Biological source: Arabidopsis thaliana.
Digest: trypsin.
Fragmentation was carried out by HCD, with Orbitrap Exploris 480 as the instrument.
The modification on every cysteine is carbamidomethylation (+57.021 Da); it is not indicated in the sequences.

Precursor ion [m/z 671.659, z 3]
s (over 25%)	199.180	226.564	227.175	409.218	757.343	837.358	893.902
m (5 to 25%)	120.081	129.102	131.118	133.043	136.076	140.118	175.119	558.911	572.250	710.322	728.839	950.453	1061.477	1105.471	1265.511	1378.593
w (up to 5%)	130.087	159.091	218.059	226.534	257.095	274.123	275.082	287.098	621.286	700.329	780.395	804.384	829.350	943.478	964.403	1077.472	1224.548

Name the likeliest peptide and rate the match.
LLICGGSAYPRDWDYAR
Match probability: 99%
Other contenders: n/a

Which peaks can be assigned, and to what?
mz,ion
837.358,y14(2+)
199.180,a2
893.902,y15(2+)
227.175,b2
757.343,y13(2+)
409.218,y3
136.076,imm(Y)
175.119,y1
1061.477,y8-NH3
133.043,imm(C(cam))
710.322,y5
728.839,y12(2+)
950.453,y16(2+)
275.082,CGG internal
218.059,CG internal
700.329,y11(2+)
621.286,y9(2+)
274.123,IC internal
1224.548,y9-NH3
159.091,imm(W)